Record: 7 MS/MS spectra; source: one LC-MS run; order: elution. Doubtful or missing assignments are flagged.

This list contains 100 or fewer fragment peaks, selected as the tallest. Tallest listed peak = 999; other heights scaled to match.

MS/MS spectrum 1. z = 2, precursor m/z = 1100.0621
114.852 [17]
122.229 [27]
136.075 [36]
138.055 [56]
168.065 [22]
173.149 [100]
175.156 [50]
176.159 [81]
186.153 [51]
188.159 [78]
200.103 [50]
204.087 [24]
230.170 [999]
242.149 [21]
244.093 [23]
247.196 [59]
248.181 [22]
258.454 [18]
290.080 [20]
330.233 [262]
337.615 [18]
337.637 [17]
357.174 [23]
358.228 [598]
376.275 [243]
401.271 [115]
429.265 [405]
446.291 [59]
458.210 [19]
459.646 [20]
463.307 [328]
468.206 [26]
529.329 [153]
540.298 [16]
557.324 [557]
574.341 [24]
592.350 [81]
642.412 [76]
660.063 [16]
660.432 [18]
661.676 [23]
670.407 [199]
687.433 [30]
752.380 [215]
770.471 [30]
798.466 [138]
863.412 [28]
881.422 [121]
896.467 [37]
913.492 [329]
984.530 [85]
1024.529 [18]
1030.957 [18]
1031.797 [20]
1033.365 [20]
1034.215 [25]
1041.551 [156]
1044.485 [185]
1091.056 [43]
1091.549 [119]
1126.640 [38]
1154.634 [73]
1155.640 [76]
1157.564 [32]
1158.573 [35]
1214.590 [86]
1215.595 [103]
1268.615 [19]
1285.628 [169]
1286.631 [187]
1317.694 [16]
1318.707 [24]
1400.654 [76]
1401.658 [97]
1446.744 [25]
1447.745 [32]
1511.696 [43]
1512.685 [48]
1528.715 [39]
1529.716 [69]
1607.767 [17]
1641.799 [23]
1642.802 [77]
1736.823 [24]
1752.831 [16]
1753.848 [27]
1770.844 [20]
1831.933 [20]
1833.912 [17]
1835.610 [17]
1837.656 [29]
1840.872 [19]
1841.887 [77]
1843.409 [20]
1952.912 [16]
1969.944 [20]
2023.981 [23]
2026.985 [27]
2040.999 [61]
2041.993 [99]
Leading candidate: (tmt)-QAQLQDAGIYEC(cam)ESK(tmt) picked at isotope +1
Conf.: near certain, 99%
Close rivals: nothing close
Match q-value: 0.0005 | Neutral mass: 2198.110 Da (M+1 peak)
Explained peaks:
* 136.075 = imm(Y)
* 200.103 = int AQ
* 230.170 = tag ion
* 242.149 = int QL
* 244.093 = int QD
* 290.080 = int EC(cam)
* 330.233 = a1
* 357.174 = int LQD
* 358.228 = b1
* 376.275 = y1
* 401.271 = a2
* 429.265 = b2
* 463.307 = y2
* 529.329 = a3
* 540.298 = b3-NH3
* 557.324 = b3
* 574.341 = y3-H2O
* 592.350 = y3
* 642.412 = a4
* 670.407 = b4
* 752.380 = y4
* 770.471 = a5
* 798.466 = b5
* 863.412 = y5-H2O
* 881.422 = y5
* 896.467 = b6-NH3
* 913.492 = b6
* 984.530 = b7
* 1024.529 = b8-NH3
* 1041.551 = b8
* 1044.485 = y6
* 1091.056 = prec-NH3++
* 1091.549 = prec-NH3++ iso1
* 1126.640 = a9
* 1154.634 = b9
* 1155.640 = b9 iso1
* 1157.564 = y7
* 1158.573 = y7 iso1
* 1214.590 = y8
* 1215.595 = y8 iso1
* 1285.628 = y9
* 1286.631 = y9 iso1
* 1317.694 = b10
* 1318.707 = b10 iso1
* 1400.654 = y10
* 1401.658 = y10 iso1
* 1446.744 = b11
* 1447.745 = b11 iso1
* 1511.696 = y11-NH3
* 1528.715 = y11
* 1529.716 = y11 iso1
* 1641.799 = y12
* 1642.802 = y12 iso1
* 1752.831 = y13-NH3
* 1753.848 = y13-NH3 iso1

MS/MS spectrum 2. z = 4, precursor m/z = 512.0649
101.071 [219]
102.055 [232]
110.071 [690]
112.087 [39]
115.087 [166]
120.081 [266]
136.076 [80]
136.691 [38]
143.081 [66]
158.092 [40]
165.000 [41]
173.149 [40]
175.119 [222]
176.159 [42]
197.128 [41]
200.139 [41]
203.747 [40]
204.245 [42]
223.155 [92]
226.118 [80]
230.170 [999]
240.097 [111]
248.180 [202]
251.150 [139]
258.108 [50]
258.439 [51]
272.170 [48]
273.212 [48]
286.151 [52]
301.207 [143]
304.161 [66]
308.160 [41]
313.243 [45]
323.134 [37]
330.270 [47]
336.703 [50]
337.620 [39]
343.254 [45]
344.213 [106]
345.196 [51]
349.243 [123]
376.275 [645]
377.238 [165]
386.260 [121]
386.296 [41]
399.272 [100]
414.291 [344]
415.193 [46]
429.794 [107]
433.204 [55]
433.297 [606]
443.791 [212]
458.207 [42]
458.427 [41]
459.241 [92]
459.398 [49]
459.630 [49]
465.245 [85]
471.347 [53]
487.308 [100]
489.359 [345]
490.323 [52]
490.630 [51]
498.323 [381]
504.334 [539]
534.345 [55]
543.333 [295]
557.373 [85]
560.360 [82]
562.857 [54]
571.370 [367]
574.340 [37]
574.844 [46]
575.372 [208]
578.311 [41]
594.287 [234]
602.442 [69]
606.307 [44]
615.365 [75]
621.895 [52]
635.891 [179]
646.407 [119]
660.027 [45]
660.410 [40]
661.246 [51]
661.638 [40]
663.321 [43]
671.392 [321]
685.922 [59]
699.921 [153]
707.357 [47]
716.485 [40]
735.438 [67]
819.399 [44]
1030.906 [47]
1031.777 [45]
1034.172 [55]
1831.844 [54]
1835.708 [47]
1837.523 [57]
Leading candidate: (tmt)-AIEQLK(tmt)EQAAAGK(tmt) picked at isotope +1
Conf.: near certain, 99%
Close rivals: nothing close
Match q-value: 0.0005 | Neutral mass: 2044.230 Da (M+1 peak)
Explained peaks:
* 101.071 = imm(Q)
* 102.055 = imm(E)
* 230.170 = tag ion
* 273.212 = a1
* 301.207 = b1
* 376.275 = y1
* 386.296 = a2
* 414.291 = b2
* 433.297 = y2
* 487.308 = y3-NH3
* 504.334 = y3
* 543.333 = b3
* 562.857 = b6-NH3++
* 571.370 = b6++
* 575.372 = y4
* 615.365 = int K(tmt)EQ
* 635.891 = b7++
* 646.407 = y5
* 671.392 = b4
* 699.921 = b8++
* 735.438 = b9++

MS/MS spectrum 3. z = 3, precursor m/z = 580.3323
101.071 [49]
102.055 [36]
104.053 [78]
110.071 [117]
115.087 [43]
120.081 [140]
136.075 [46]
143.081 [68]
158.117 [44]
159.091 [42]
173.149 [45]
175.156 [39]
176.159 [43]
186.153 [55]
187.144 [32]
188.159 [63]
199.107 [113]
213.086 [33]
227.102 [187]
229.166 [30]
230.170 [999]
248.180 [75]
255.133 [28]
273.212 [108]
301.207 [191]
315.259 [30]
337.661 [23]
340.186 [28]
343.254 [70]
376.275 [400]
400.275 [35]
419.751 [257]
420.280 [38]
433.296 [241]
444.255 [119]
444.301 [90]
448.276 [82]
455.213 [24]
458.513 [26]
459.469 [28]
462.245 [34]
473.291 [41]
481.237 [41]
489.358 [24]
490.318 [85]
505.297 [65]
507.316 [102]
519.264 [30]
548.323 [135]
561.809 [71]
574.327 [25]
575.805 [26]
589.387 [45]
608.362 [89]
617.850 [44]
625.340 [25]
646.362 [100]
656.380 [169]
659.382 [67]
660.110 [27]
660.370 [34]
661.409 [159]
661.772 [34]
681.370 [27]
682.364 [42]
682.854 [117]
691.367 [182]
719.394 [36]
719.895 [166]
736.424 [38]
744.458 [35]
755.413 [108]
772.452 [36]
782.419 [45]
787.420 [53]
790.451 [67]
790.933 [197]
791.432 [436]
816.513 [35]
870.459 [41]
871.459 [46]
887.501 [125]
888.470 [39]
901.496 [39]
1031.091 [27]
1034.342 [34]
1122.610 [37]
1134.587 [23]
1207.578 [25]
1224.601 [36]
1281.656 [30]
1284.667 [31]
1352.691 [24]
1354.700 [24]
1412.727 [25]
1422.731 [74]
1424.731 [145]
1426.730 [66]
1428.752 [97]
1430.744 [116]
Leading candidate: (tmt)-AFGPGLEGGLVNK(tmt) with a sodium ion in place of a proton (+21.982 Da) (unlocalised)
Conf.: very likely, 90%
Close rivals: nothing close
Neutral mass: 1737.975 Da
Explained peaks:
* 120.081 = imm(F)
* 230.170 = tag ion
* 273.212 = a1
* 301.207 = b1
* 376.275 = y1
* 420.280 = a2
* 448.276 = b2
* 473.291 = y2-NH3
* 490.318 = y2
* 505.297 = b3
* 574.327 = prec-H2O+++
* 589.387 = y3
* 617.850 = y10++
* 646.362 = y11++
* 719.895 = y12++
* 744.458 = a6
* 772.452 = b6
* 816.513 = y6

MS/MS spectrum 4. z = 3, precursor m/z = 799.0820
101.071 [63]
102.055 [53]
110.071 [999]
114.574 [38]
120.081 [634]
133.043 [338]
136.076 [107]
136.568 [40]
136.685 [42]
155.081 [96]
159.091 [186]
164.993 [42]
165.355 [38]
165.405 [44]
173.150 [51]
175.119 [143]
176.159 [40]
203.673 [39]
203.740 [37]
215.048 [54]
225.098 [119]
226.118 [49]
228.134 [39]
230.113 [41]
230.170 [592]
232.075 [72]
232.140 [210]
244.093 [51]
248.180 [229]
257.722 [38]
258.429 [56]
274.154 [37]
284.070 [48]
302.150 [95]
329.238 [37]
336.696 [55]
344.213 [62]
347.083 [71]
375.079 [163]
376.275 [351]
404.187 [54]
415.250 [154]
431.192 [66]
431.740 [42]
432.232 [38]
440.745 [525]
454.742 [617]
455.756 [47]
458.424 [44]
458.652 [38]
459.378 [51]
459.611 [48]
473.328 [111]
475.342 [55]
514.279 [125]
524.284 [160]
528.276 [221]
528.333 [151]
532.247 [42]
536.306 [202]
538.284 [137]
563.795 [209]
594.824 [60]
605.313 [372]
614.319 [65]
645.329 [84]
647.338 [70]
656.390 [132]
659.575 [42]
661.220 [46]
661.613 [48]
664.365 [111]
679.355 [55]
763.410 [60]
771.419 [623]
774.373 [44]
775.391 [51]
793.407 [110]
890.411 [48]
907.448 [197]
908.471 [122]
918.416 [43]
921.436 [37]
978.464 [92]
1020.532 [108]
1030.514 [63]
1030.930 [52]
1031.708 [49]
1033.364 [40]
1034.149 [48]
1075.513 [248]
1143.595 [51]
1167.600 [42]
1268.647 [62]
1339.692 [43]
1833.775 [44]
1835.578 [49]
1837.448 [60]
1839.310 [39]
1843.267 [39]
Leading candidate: (tmt)-NALQDHFATFLNEQC(cam)K(tmt) picked at isotope +1
Conf.: near certain, 99%
Close rivals: nothing close
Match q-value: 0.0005 | Neutral mass: 2394.224 Da (M+1 peak)
Explained peaks:
* 101.071 = imm(Q)
* 102.055 = imm(E)
* 110.071 = imm(H)
* 120.081 = imm(F)
* 133.043 = imm(C(cam))
* 228.134 = int LN
* 230.170 = tag ion
* 244.093 = int QD
* 344.213 = b1
* 376.275 = y1
* 415.250 = b2
* 454.742 = b6++
* 528.276 = b7++
* 528.333 = b3
* 536.306 = y2
* 563.795 = b8++
* 605.313 = b9-H2O++
* 614.319 = b9++
* 647.338 = y3-NH3
* 656.390 = b4
* 664.365 = y3
* 771.419 = b5
* 775.391 = y4-H2O
* 793.407 = y4
* 907.448 = y5
* 908.471 = b6
* 1020.532 = y6
* 1167.600 = y7
* 1268.647 = y8
* 1339.692 = y9

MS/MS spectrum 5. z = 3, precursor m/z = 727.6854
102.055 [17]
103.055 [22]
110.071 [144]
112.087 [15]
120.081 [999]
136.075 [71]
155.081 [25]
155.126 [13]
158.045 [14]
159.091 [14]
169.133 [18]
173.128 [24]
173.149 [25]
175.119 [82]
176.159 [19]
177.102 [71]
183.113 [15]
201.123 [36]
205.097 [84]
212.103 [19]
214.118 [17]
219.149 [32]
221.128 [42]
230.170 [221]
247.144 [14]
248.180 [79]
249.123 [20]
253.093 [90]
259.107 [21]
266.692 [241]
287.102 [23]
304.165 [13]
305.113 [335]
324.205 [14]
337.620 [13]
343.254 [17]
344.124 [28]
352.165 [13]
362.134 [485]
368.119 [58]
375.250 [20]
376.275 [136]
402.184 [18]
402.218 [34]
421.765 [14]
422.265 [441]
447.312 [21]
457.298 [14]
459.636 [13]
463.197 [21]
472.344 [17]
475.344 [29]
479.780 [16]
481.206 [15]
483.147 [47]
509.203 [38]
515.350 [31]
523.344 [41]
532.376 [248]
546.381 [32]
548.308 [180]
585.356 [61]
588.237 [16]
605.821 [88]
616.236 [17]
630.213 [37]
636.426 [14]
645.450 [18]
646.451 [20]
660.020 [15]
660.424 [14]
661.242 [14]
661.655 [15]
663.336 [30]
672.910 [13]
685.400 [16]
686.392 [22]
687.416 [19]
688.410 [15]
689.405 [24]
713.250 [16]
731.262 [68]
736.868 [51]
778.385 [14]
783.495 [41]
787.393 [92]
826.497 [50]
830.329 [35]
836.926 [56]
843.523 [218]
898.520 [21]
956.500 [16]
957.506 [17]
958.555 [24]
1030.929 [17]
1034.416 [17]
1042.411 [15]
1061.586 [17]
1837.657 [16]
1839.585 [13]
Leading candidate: unassigned
Neutral mass: 2180.034 Da

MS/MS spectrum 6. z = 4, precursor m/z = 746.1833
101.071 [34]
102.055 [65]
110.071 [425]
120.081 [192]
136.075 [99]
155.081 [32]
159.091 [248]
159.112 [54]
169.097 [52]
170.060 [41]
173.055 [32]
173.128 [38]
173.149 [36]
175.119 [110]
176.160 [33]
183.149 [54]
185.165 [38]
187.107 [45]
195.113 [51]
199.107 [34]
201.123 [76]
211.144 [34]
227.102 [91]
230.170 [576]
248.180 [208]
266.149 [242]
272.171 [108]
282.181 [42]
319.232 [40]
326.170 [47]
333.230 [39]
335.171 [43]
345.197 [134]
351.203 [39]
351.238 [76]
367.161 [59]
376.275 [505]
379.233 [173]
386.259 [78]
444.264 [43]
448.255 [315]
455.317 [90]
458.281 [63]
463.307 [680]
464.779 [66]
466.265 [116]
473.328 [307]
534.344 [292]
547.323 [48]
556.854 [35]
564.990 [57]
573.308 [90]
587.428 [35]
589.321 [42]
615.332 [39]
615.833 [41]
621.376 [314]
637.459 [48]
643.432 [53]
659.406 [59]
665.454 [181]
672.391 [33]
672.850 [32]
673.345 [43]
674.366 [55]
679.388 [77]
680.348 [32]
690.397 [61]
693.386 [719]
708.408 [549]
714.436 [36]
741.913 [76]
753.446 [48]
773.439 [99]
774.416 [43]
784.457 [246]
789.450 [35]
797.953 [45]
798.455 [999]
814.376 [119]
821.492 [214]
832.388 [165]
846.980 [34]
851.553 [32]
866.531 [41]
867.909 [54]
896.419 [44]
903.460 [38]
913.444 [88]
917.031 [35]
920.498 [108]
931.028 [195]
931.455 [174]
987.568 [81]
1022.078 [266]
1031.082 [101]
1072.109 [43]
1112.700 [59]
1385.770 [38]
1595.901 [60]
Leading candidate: (tmt)-DVEGDSVPK(tmt)PLPPALSVISSASK(tmt) picked at isotope +1
Conf.: near certain, 99%
Close rivals: nothing close
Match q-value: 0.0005 | Neutral mass: 2980.704 Da (M+1 peak)
Explained peaks:
* 102.055 = imm(E)
* 159.112 = int SV-CO
* 169.097 = int PA
* 173.055 = int GD
* 173.128 = int LS-CO
* 183.149 = int PL-CO
* 187.107 = int SV
* 195.113 = int PP
* 201.123 = int LS
* 211.144 = int PL
* 230.170 = tag ion
* 266.149 = int PPA
* 282.181 = int PAL
* 345.197 = b1
* 376.275 = y1
* 379.233 = int LPPA
* 444.264 = b2
* 455.317 = int PK(tmt)
* 463.307 = y2
* 466.265 = int PPALS
* 534.344 = y3
* 573.308 = b3
* 621.376 = y4
* 665.454 = int PK(tmt)PL
* 690.397 = y5-H2O
* 693.386 = b9++
* 708.408 = y5
* 741.913 = b10++
* 789.450 = b11-H2O++
* 798.455 = b11++
* 814.376 = b6-H2O
* 821.492 = y6
* 832.388 = b6
* 846.980 = b12++
* 903.460 = a7
* 913.444 = b7-H2O
* 931.028 = b14++
* 931.455 = b7
* 987.568 = b15++
* 1022.078 = b16-H2O++
* 1031.082 = b16++
* 1072.109 = b17-NH3++
* 1385.770 = b9
* 1595.901 = b11

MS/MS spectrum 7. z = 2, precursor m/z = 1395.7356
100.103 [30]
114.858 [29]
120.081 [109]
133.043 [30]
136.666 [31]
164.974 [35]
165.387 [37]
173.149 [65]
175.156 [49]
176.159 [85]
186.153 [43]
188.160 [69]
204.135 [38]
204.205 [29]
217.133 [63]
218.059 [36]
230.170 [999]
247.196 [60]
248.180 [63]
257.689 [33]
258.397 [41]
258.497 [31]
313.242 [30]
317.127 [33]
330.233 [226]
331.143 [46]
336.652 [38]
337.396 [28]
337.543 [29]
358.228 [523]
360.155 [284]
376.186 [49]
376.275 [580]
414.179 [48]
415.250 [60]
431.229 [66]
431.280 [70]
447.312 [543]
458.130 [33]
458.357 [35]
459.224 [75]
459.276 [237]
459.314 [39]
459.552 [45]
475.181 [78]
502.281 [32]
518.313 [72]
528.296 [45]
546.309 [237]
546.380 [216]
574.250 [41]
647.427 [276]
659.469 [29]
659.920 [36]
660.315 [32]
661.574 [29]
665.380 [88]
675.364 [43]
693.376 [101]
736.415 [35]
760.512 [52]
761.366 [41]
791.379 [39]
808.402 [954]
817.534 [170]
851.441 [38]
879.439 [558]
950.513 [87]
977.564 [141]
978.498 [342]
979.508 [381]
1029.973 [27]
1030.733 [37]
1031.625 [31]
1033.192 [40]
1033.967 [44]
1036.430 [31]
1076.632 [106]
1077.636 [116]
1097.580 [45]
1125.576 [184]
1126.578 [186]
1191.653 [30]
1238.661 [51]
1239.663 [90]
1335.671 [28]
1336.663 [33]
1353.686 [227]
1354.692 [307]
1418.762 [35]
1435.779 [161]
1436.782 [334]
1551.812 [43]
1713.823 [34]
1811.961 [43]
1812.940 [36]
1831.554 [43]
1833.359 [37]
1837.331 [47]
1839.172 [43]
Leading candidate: (tmt)-QTSFDAVFLDPFDVC(cam)GLTVAK(tmt) picked at isotope +2
Conf.: near certain, 99%
Close rivals: nothing close
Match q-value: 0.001 | Neutral mass: 2789.457 Da (M+2 peak)
Explained peaks:
* 120.081 = imm(F)
* 133.043 = imm(C(cam))
* 218.059 = int C(cam)G
* 230.170 = tag ion
* 317.127 = int VC(cam)G
* 330.233 = a1
* 331.143 = int C(cam)GL
* 358.228 = b1
* 360.155 = int DPF
* 376.186 = int FLD
* 376.275 = y1
* 431.280 = a2
* 447.312 = y2
* 459.224 = int PFDV
* 459.276 = b2
* 475.181 = int DPFD
* 518.313 = a3
* 528.296 = b3-H2O
* 546.309 = b3
* 546.380 = y3
* 647.427 = y4
* 665.380 = a4
* 675.364 = b4-H2O
* 693.376 = b4
* 760.512 = y5
* 791.379 = b5-NH3
* 808.402 = b5
* 817.534 = y6
* 851.441 = a6
* 879.439 = b6
* 977.564 = y7
* 1076.632 = y8
* 1077.636 = y8 iso1
* 1097.580 = a8
* 1125.576 = b8
* 1126.578 = b8 iso1
* 1191.653 = y9
* 1238.661 = b9
* 1239.663 = b9 iso1
* 1335.671 = b10-H2O
* 1336.663 = b10-NH3
* 1353.686 = b10
* 1354.692 = b10 iso1
* 1418.762 = y11-NH3
* 1435.779 = y11
* 1436.782 = y11 iso1

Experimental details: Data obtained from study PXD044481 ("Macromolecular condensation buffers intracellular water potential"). The sample originates from Mus musculus. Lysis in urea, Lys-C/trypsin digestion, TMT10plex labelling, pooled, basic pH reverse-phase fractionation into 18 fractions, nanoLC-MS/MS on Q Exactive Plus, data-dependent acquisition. The sample: material: primary lung fibroblasts; tmt channels: control, hypoosmotic, hyperosmotic, low temperature, high temperature (duplicates) mixed in one run. enzyme=trypsin. The fragments were produced by HCD.